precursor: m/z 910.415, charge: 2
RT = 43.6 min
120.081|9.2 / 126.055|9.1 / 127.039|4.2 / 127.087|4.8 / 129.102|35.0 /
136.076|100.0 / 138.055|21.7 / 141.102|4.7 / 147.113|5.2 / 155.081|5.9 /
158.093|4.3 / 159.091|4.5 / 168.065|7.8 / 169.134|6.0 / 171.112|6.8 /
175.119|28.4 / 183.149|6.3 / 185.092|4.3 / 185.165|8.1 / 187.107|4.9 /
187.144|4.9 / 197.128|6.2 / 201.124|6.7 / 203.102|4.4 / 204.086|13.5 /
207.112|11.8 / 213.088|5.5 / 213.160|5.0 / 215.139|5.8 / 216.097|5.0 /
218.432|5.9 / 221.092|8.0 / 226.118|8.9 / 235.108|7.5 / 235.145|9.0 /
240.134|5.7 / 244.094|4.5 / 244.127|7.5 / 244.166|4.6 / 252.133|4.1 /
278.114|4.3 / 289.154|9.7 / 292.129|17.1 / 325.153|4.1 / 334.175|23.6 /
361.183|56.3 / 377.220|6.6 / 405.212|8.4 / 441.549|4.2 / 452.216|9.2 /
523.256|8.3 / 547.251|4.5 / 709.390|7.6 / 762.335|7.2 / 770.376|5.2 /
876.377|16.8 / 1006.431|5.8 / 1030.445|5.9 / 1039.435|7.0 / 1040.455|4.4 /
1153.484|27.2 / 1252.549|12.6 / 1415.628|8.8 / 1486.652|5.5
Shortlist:
  LGYAYVNYNNTADGER - 99%
Calculated monoisotopic mass: 1818.8173 Da
Matched intensity: 54%
Backbone bonds with an ion: 10 of 15
Observed mass: 1818.815 Da
Residues whose order the peaks leave open: L1-G2, N10-D13, G14-E15
Matched peaks:
imm Y	136.076
y1-NH3	158.093
b2	171.112
y1	175.119
internal YA-CO	207.112
internal NT	216.097
internal GY	221.092
internal YA	235.108
internal ADG	244.094
internal NY	278.114
internal GYA	292.129
b3	334.175
y3	361.183
a4	377.220
b4	405.212
y7	762.335
y8	876.377
y9	1039.435
y10	1153.484
y11	1252.549
y13	1486.652

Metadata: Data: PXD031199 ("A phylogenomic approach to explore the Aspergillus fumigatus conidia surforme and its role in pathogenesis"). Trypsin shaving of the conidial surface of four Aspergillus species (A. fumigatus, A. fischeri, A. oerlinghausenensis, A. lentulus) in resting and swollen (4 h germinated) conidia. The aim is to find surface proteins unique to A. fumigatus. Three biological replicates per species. Experimental condition: material: conidial surface peptides (trypsin shaving); medium: potato dextrose agar. Protease: trypsin. Instrument of acquisition: Q Exactive HF.